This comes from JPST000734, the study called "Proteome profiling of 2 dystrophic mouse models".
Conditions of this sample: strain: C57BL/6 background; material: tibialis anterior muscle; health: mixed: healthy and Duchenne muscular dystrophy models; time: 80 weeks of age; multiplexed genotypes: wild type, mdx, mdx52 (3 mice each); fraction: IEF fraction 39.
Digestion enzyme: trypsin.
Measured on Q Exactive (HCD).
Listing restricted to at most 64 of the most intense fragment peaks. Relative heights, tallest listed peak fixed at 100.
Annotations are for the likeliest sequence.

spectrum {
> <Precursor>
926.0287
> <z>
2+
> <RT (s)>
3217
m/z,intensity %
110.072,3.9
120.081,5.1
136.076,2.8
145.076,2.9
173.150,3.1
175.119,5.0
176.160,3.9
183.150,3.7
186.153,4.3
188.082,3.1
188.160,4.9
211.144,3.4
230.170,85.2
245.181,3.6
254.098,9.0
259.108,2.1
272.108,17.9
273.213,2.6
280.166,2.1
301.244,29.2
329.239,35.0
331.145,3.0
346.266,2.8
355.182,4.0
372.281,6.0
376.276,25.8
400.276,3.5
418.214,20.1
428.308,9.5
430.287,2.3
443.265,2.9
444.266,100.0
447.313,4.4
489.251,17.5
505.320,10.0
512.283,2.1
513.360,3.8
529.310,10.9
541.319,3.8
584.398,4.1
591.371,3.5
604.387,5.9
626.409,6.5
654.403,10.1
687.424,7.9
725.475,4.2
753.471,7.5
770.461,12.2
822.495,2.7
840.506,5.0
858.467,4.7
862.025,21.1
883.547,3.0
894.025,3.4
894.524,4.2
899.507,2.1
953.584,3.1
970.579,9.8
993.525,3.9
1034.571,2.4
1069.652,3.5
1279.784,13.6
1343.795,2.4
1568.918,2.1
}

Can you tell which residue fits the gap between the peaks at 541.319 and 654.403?
The gap amounts to 113.084; the matching residue is leucine or isoleucine (L/I) at residue mass 113.084.

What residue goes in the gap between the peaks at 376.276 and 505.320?
The step is 129.044; glutamate (E) has residue mass 129.043 and matches it.

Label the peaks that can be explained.
y_1 at 376.28, y_2 at 505.32, y_3 at 604.39, b_1 at 329.24, b_2 at 444.27, b_3 at 541.32, b_4 at 654.40, b_5 at 753.47, b_6 at 840.51, b_7 at 953.58, y_4-CH4SO at 687.42, y_6-H2O at 993.53, y_7-CH4SO at 1034.57, b_6-H2O at 822.50, a_1 at 301.24, a_4 at 626.41, a_5 at 725.48, p-CH4SO^2 at 894.03, cleaved tag at 230.17, p-CH4SO^2 13C at 894.52

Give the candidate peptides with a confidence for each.
  (+229.16)-VDPLVSLM(+15.99)M(+15.99)VEK(+229.16) (prob. 99%)

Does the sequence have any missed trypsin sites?
No.

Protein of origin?
26S proteasome regulatory subunit 8 (Psmc5, P62196), residues 131 to 142.

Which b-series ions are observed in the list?
b1, b2, b3, b4, b5, b6 and b7.